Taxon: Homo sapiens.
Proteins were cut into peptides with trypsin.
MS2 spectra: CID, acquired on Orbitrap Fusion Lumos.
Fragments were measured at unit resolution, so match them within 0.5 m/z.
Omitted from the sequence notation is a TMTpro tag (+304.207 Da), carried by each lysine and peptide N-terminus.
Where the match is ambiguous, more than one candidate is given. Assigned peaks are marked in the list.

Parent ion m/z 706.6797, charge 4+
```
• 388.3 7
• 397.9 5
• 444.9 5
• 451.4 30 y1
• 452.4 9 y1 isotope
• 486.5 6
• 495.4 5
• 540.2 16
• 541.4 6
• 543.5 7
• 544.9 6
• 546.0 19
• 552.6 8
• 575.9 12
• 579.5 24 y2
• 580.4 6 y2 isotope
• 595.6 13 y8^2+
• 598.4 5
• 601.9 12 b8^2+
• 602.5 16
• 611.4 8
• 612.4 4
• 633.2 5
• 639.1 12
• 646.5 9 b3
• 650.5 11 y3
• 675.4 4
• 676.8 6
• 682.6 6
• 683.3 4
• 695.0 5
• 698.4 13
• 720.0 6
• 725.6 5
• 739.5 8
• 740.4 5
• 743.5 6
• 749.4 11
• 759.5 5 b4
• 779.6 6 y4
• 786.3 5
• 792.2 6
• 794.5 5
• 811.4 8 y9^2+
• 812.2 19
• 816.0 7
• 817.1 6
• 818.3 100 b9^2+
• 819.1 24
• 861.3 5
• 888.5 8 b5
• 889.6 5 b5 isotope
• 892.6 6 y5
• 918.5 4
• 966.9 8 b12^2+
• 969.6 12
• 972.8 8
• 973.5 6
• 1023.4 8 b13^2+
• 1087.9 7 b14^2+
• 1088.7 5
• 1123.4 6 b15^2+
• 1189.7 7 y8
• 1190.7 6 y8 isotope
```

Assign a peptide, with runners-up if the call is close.
LDIIETNVKPSILEAQK (very high, 99%)